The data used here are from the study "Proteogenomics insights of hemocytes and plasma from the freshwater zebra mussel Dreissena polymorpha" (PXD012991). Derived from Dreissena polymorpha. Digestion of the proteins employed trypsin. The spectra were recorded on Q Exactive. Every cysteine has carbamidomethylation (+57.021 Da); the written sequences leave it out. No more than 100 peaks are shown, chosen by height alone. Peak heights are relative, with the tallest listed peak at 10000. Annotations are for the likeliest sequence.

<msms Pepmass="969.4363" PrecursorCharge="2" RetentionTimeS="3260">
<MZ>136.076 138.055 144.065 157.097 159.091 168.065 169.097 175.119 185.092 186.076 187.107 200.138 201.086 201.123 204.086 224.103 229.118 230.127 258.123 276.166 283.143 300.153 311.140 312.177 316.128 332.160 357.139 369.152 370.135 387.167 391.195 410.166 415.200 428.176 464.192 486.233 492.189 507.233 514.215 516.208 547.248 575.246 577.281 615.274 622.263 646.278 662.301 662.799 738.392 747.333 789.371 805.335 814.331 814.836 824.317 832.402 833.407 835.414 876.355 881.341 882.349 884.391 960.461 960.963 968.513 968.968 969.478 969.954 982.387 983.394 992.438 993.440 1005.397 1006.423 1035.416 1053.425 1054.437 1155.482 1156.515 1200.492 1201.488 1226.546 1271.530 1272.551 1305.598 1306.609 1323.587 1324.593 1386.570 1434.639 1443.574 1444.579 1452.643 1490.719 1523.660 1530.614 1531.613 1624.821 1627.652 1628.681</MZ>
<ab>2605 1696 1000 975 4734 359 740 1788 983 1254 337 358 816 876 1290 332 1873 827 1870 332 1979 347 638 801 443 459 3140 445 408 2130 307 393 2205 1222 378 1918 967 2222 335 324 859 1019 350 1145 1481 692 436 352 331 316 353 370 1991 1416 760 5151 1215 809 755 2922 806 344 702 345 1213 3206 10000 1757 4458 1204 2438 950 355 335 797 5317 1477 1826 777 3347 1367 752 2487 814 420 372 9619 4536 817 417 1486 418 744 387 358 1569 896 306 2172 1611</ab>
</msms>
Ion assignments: y12 at 1323.587, y8 at 832.402, W immonium at 159.091, y12 13C at 1324.593, Y immonium at 136.076, y9 at 992.438, b3 at 415.200, int EWA at 387.167, b4 at 486.233, b2 at 229.118, y10 at 1155.482, y8 13C at 833.407, b5 at 615.274, int PAYC at 492.189, y9 13C at 993.440, a2 at 201.123, b11-H2O at 1272.551, y11 at 1226.546, y13 at 1452.643, int PAY at 332.160, int EWA-H2O at 369.152, y12++ at 662.301, y12-H2O at 1305.598, y13-H2O at 1434.639, y12-H2O 13C at 1306.609, y14 at 1523.660, y2-H2O at 200.138, y12++ 13C at 662.799, y5 at 577.281, int PSAEE at 514.215, int EWAE at 516.208
Candidate: VEWAEPAYCPSAEETAK (prob. 99%)
Mods: only the fixed ones
Error: +3.5 ppm
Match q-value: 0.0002
Species: Dreissena polymorpha
Neutral mass: 1936.858 Da
Probably co-isolated: FYPSGDAFATGSDDATCR, charge 2, m/z 969.40; its peaks: y1 at 175.119, b2 at 311.140, y4 at 507.233, y5 at 622.263, y7 at 824.317, y8 at 881.341, y9 at 982.387, y10 at 1053.425, y11 at 1200.492, y12 at 1271.530, y14 at 1443.574, y15 at 1530.614, y16 at 1627.652